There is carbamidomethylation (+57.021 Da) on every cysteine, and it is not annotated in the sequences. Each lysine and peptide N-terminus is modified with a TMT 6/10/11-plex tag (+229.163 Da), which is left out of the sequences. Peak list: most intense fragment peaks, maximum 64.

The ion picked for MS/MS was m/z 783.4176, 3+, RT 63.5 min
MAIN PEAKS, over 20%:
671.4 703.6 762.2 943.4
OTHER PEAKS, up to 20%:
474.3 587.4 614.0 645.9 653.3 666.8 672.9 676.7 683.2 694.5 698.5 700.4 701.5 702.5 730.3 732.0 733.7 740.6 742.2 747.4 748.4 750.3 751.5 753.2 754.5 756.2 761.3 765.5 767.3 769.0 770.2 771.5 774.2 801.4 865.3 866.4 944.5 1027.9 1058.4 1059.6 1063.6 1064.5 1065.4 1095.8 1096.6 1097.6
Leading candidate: LQM(+15.99)EKGEDPVPTCLTR (90%)
Modifications: oxidation on M3
Chemical formula: C94[13C]8H172N24[15N]2O32S2
Matched intensity: 26%
Backbone bonds with an ion: 1 of 15
Observed mass: 2347.231 Da
Order not fixed by the main ion series: L1-D8, P9-R16
Peak annotations: b8^2 at 703.6, b4-NH3 or y6-NH3 at 730.3, y8 at 943.4, y8+i at 944.5

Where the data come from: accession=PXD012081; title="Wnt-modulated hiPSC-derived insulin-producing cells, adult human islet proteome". The sample was taken from Homo sapiens. Recorded for this sample: run type: fraction series; material: hiPSC-derived pancreatic endocrine cells and adult pancreatic islets (mixed in TMT pool); extract: basic pH reversed-phase peptide fraction. Protein digestion was performed with trypsin. Instrument = Orbitrap Fusion; fragmentation = CID. Fragment tolerance: 0.5 m/z.